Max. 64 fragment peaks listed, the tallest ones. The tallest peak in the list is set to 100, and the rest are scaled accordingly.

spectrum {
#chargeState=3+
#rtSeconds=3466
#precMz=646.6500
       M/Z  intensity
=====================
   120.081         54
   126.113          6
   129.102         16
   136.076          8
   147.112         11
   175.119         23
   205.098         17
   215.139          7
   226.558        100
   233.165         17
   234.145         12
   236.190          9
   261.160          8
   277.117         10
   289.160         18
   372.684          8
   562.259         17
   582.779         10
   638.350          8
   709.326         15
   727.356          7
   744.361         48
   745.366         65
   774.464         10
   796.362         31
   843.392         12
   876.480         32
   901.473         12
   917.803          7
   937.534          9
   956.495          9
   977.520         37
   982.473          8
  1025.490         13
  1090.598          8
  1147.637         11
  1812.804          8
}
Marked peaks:
175.12  y1 +R
289.16  y2 +N
562.26  y5 +SAD
709.33  y6 +F
796.36  y7 +S
982.47  y9 +SV
843.39  b8
956.50  b9 +L
1025.49  b10-H2O
120.08  Imm-F
Rank 1: FVGHTSDVLSVSFSADNR, probability 0.90
Mods: none | Formula: C84H128N24O29 | Theoretical neutral mass: 1936.9279 Da | Error: +0.1 ppm | Intensity explained: 29% | Cleavages seen: 7 of 17 | Protein match: Guanine nucleotide binding protein beta subunit (DAEQUDRAFT_723265, A0A165SJR9) | Position in protein: 100-117 | Precursor neutral mass: 1936.928 Da | Residues the ladder does not order: F1-V8, S10-V11, S14-D16

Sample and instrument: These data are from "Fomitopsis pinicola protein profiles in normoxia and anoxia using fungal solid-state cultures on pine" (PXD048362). The sample material stems from Fomitopsis pinicola. The digesting enzyme was trypsin. Spectra were acquired on Orbitrap Exploris 480.